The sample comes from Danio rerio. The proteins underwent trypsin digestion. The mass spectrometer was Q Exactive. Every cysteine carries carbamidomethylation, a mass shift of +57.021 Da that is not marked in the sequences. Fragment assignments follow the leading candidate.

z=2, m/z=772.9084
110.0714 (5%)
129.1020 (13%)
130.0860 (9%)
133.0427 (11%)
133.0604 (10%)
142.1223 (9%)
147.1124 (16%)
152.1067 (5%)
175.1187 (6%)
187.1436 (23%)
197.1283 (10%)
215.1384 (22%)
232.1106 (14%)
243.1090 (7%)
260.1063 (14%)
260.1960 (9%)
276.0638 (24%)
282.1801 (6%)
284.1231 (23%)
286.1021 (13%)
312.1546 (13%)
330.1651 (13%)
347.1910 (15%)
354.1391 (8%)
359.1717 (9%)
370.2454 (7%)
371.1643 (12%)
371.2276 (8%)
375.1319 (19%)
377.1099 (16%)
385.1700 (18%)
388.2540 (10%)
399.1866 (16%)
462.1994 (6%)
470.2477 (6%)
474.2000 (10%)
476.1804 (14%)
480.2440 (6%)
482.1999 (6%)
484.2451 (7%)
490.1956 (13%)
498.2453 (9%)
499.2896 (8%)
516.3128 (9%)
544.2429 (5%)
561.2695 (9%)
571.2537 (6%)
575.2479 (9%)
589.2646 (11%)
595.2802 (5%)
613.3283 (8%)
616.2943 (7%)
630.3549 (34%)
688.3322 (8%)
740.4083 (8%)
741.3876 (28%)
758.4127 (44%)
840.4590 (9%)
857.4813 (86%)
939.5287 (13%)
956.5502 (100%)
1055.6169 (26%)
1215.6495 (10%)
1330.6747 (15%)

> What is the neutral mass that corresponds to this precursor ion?
The m/z less the proton mass (1.00728), all multiplied by 2, is 1543.802 Da.

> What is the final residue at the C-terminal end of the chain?
Lysine, K.

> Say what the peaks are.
{"147.1124": "y1 +K", "260.1960": "y2 +L", "388.2540": "y3 +Q", "516.3128": "y4 +Q", "630.3549": "y5 +N", "758.4127": "y6 +Q", "857.4813": "y7 +V", "956.5502": "y8 +V", "1055.6169": "y9 +V", "1215.6495": "y10 +C", "1330.6747": "y11 +D", "215.1384": "b2 +LT", "330.1651": "b3 +D", "490.1956": "b4 +C", "589.2646": "b5 +V", "688.3322": "b6 +V", "129.1020": "y1-H2O", "130.0860": "y1-NH3", "370.2454": "y3-H2O", "371.2276": "y3-NH3", "499.2896": "y4-NH3", "613.3283": "y5-NH3", "741.3876": "y6-NH3", "840.4590": "y7-NH3", "939.5287": "y8-NH3", "197.1283": "b2-H2O", "312.1546": "b3-H2O", "571.2537": "b5-H2O", "187.1436": "a2", "462.1994": "a4", "561.2695": "a5", "232.1106": "int(CV-CO)", "243.1090": "int(QN)", "260.1063": "int(CV)", "276.0638": "int(DC)", "359.1717": "int(CVV)", "371.1643": "int(QNQ)", "375.1319": "int(DCV)", "377.1099": "int(TDC)", "474.2000": "int(DCVV)", "476.1804": "int(TDCV)", "133.0427": "Imm-C(cam)"}

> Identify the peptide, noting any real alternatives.
1. LTDCVVVQNQQLK, 99%

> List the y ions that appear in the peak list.
y1, y2, y3, y4, y5, y6, y7, y8, y9, y10 and y11.

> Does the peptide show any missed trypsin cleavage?
Zero.